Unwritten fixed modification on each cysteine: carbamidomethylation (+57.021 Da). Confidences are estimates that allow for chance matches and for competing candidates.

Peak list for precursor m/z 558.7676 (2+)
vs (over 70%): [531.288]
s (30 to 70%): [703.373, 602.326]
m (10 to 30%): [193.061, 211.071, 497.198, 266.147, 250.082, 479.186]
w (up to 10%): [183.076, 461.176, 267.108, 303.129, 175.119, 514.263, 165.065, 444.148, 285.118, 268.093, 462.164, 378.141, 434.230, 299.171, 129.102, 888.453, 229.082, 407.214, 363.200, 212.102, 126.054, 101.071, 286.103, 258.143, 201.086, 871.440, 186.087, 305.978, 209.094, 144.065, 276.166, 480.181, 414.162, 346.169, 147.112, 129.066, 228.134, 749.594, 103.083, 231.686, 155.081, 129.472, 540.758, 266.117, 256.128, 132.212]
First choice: [Acetyl]-EGGQTAPASTR [0.80]; else something unlisted [0.20]
Neutral mass: 1115.521 Da
Matched peaks:
175.119	y1
276.166	y2
363.200	y3
531.288	y5
266.147	y5^2
602.326	y6
703.373	y7
888.453	y9
229.082	b2
286.103	b3
414.162	b4
346.169	y3-17
514.263	y5-17
407.214	y8-18^2
211.071	b2-18
268.093	b3-18
497.198	b5-18
144.065	a1
201.086	a2
186.087	internal GQ
256.128	internal PAS
101.071	Imm-Q

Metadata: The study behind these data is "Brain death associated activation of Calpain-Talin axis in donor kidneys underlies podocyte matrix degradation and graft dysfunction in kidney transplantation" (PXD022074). The sample was obtained from Homo sapiens. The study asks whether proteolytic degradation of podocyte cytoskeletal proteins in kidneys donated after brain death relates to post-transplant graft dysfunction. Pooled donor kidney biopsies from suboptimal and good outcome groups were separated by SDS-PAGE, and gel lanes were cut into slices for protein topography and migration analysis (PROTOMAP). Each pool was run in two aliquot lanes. Sample conditions: run type: fraction series; material: kidney cortex biopsy, pooled; fraction: gel slice 09. The protease here was trypsin. What were the spectra measured on? Q Exactive HF.